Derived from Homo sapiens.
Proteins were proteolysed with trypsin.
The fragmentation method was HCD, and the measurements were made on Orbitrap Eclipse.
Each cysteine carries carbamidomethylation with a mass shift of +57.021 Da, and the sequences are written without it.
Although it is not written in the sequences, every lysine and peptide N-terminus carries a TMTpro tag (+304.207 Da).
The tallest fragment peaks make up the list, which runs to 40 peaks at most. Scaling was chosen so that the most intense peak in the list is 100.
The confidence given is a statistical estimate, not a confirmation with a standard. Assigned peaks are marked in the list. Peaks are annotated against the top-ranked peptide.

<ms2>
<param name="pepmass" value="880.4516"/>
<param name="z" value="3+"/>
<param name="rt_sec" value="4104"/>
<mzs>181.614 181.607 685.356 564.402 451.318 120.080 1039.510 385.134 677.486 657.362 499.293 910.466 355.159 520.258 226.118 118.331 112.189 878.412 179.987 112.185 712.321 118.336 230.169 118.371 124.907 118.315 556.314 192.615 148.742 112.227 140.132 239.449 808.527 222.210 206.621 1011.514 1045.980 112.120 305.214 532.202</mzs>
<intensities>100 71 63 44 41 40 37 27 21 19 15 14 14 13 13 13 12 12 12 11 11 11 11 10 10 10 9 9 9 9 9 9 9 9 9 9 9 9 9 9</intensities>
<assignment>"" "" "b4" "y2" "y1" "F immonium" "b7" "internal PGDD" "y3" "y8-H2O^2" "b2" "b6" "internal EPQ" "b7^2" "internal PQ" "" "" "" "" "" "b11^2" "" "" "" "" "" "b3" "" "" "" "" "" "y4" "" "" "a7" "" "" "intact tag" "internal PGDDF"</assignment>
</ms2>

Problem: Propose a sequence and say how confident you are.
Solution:
1) GHGEPQEPGDDFFNMLIK, probability 99%